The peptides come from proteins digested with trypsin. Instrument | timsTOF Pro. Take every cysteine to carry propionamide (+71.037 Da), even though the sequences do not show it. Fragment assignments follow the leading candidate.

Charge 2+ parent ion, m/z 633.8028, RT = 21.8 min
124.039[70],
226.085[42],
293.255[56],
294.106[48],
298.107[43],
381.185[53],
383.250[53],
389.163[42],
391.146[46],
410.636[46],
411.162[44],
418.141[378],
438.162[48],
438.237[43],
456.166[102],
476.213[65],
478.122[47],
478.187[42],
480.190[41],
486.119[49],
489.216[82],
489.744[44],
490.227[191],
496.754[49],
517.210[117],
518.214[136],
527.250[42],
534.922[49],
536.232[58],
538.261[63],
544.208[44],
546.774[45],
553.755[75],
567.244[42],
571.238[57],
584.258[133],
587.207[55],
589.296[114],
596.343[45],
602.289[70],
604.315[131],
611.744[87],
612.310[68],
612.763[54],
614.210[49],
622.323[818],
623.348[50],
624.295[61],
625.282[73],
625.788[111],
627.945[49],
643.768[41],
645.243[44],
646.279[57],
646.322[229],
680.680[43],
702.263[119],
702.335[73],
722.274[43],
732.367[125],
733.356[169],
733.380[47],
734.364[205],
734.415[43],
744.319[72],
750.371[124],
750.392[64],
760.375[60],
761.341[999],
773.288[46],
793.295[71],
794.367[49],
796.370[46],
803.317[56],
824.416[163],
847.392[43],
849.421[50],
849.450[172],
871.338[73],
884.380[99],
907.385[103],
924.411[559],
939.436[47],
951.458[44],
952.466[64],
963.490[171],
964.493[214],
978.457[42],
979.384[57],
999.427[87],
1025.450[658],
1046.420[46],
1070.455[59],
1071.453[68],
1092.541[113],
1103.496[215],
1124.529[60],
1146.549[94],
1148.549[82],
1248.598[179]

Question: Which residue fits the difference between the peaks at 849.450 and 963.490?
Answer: Between the peaks lies a gap of 114.040, matching asparagine (N), for which the residue mass is 114.043.

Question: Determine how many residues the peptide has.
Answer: Number of residues: 11.

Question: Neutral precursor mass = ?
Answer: The neutral mass is 1265.591 Da, from (m/z − 1.00728) × 2.

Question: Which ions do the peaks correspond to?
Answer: 622.323 (y6) | 418.141 (b3) | 849.450 (y8) | 963.490 (y9) | 733.356 (y7-NH3) | 604.315 (y6-H2O) | 732.367 (y7-H2O) | 517.210 (b4) | 1092.541 (y10) | 625.788 (parent-NH3^2 iso1) | 489.216 (a4) | 625.282 (parent-NH3^2) | 476.213 (int. PSGSF) | 538.261 (y10-NH3^2) | 546.774 (y10^2) | 438.237 (y4)

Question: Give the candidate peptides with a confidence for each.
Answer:
- CENVQPSGSFK (confident)

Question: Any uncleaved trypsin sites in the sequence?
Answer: Zero missed sites.

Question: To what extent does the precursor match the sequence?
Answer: The error is +15.8 ppm relative to the theoretical m/z of 633.7928.

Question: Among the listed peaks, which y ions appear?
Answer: y4, y6, y8, y9 and y10.